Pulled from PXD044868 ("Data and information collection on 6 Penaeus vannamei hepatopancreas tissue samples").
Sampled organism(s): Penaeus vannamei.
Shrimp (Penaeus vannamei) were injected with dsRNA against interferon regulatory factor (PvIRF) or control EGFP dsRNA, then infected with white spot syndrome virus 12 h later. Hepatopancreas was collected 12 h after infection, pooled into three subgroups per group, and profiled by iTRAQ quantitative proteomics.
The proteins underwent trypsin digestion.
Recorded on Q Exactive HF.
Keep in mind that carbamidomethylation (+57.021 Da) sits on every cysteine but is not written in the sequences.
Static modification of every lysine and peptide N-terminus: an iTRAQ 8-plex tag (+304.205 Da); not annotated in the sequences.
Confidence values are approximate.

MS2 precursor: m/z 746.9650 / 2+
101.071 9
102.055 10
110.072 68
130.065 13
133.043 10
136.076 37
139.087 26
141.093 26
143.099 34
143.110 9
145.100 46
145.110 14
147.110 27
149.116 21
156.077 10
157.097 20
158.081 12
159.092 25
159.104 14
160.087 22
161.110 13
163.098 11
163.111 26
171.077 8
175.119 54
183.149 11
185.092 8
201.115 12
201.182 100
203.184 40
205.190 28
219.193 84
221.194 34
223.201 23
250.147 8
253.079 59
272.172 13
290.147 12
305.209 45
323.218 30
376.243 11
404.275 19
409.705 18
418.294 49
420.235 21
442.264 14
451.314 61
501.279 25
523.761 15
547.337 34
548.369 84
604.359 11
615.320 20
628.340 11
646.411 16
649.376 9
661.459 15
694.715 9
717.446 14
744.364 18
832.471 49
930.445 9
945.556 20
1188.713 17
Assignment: LEVADIPK [almost certain, 99%]
Modified residues: only the fixed ones | Chemical formula: C54[13C]14H117N15[15N]2O19 | Theoretical neutral mass: 1491.9122 Da | Mass error: +2.2 ppm | Backbone bonds with an ion: 7 of 7 | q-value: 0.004 | Taxon: Penaeus vannamei | Measured neutral mass: 1491.915 Da | Cleavage: one end was not made by the enzyme
Fragment matches: 102.055 (imm. E), 418.294 (b1), 451.314 (y1), 547.337 (b2), 548.369 (y2), 646.411 (b3), 661.459 (y3), 717.446 (b4), 832.471 (b5), 945.556 (b6)